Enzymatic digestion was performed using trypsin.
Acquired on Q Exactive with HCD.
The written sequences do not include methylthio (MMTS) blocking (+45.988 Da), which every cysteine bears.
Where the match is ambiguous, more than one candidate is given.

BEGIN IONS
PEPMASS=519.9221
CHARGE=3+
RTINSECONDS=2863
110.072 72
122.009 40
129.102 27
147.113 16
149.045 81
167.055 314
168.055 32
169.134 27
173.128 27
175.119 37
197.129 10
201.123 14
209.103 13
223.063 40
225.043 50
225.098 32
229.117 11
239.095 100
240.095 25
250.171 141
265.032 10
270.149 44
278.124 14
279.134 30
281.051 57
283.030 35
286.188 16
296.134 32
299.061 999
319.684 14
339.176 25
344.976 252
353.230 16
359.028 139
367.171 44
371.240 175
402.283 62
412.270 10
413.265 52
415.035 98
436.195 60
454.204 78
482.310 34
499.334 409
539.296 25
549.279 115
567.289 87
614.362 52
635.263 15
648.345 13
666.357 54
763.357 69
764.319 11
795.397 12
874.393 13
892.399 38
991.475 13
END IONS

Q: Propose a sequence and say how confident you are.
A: ASAHSIVECDPVRK - 0.95

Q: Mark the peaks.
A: imm. H = 110.072 | y(1)-H2O = 129.102 | y(1) = 147.113 | y(4)²⁺ = 250.171 | int(SAH-H2O) = 278.124 | y(2)-NH3 = 286.188 | int(SAH) = 296.134 | a(4) = 339.176 | int(PVR) = 353.230 | b(4) = 367.171 | y(3) = 402.283 | b(5)-H2O = 436.195 | b(5) = 454.204 | y(4)-NH3 = 482.310 | y(4) = 499.334 | a(6) = 539.296 | b(6)-H2O = 549.279 | b(6) = 567.289 | y(5) = 614.362 | b(7)-H2O = 648.345 | b(7) = 666.357 | y(6) = 763.357 | b(8) = 795.397 | y(7)-H2O = 874.393 | y(7) = 892.399 | y(8) = 991.475

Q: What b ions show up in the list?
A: b4, b5, b6, b7 and b8.

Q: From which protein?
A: Kinesin-like protein KIF11 (KIF11, P52732), residues 35 to 48.

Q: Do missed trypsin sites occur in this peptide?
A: It contains 1, located after R13.

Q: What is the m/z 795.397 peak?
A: The peak at m/z 795.397 is b(8): the first 8 residues (ASAHSIVE), charge 1+.